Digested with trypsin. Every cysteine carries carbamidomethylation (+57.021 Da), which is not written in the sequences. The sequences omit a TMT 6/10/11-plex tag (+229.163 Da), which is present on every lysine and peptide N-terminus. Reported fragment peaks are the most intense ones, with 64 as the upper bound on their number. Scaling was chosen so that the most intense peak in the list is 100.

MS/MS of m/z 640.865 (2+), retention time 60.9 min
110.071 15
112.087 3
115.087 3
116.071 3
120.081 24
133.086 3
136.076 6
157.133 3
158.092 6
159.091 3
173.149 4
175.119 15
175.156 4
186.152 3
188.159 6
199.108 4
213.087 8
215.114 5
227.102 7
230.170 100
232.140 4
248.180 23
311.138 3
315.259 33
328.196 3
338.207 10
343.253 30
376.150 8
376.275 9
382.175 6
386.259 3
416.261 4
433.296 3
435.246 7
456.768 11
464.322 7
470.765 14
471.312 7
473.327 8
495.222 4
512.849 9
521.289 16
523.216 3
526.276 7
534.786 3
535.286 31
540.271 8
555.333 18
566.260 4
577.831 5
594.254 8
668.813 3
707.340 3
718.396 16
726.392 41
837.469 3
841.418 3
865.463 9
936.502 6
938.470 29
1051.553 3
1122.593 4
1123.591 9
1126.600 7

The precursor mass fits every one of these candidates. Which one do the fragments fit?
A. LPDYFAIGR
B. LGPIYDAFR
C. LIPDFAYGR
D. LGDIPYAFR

A = LPDYFAIGR.

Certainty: 99%
Annotation: 175.12 = y1, 232.14 = y2, 416.26 = y4, 726.39 = y6, 841.42 = y7, 938.47 = y8, 343.25 = b1, 555.33 = b3, 718.40 = b4, 865.46 = b5, 936.50 = b6, 158.09 = y1-NH3, 215.11 = y2-NH3, 328.20 = y3-NH3, 315.26 = a1, 837.47 = a5, 376.15 = int. PDY, 382.18 = int. YFA, 523.22 = int. PDYF, 594.25 = int. PDYFA, 707.34 = int. PDYFAI, 112.09 = imm. R-NH3, 120.08 = imm. F, 136.08 = imm. Y, 230.17 = cleaved tag